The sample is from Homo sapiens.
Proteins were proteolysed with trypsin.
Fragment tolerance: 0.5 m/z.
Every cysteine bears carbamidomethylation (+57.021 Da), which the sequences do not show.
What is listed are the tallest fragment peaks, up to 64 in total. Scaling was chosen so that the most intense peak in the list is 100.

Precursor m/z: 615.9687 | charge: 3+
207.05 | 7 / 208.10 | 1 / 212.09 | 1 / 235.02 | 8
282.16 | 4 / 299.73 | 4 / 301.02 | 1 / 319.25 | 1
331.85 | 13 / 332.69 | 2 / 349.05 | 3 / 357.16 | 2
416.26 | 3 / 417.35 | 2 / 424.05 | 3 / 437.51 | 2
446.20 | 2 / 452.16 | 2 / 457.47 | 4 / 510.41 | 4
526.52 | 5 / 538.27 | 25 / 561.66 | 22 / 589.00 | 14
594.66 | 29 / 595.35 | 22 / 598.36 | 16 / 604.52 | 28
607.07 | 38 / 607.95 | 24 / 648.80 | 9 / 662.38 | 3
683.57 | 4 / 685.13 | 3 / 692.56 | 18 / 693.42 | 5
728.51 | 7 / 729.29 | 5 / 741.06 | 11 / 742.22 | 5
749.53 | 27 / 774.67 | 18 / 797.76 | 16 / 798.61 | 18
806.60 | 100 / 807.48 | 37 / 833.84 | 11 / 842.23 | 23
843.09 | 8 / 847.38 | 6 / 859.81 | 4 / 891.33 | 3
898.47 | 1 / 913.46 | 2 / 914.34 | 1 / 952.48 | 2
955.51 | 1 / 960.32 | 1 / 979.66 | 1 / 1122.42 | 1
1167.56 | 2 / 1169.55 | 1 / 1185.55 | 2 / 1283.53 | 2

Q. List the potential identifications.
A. YANNSNYKNDVM(ox)IRK
ID confidence: firm
Not ruled out: none in contention

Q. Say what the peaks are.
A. 806.60 [y13^2], 749.53 [y12^2], 538.27 [y13^3], 842.23 [y14^2], 692.56 [y11^2], 797.76 [y13-H2O^2 or y13-NH3^2], 331.85 [y5^2], 648.80 [y10^2], 235.02 [b2], 207.05 [a2], 282.16 [y4^2], 683.57 [y11-H2O^2], 510.41 [y8^2], 891.33 [y7], 662.38 [y5], 349.05 [b3], 416.26 [y3], 1283.53 [b11], 955.51 [b8]

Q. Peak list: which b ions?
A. b2, b3, b8 and b11.

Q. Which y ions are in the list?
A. y3, y4, y5, y7, y8, y10, y11, y12, y13 and y14.